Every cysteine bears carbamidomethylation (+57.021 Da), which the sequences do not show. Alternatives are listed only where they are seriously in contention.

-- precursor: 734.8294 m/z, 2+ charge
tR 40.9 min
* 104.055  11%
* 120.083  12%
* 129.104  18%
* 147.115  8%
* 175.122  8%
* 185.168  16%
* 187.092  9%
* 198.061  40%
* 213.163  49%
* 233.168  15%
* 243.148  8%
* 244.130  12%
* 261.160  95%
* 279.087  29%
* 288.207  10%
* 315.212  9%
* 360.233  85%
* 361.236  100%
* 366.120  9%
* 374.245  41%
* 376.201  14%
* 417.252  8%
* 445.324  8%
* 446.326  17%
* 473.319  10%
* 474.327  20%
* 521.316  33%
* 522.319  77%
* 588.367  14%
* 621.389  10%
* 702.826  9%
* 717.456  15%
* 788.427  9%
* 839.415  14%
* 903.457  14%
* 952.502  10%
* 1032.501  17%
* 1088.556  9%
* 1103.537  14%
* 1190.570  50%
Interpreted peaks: [(175.122, "y(1)"), (288.207, "y(2)"), (417.252, "y(3)"), (788.427, "y(6)"), (903.457, "y(7)"), (1032.501, "y(8)"), (1103.537, "y(9)"), (1190.570, "y(10)"), (279.087, "b(2)"), (366.120, "b(3)"), (702.826, "precursor-64(2+)"), (104.055, "imm M")]
Top candidate: MM[+15.9949]SAEDEEIELR
Conf.: low, 60%
Close rivals: M[+15.9949]MSAEDEEIELR (low, 40%)
The site of the modification is ambiguous.
Protein match: DNA-directed RNA polymerase subunit beta (rpoB, A0A1D2JV75)
Organism: Brochothrix thermosphacta
Precursor neutral mass: 1467.644 Da

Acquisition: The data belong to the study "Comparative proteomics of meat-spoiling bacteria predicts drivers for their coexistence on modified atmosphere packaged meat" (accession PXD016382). Cells lysed in 8 M urea by bead beating, reduced (DTT), alkylated (chloroacetamide), trypsin digested, desalted; nanoLC C18 50 min gradient on Q Exactive HF-X, DDA, HCD, positive mode, label-free quantification. Sample details: material: bacterial cells; medium: meat simulation medium; time: exponential growth phase. Digestion protease: trypsin. Instrument: Q Exactive HF-X, HCD.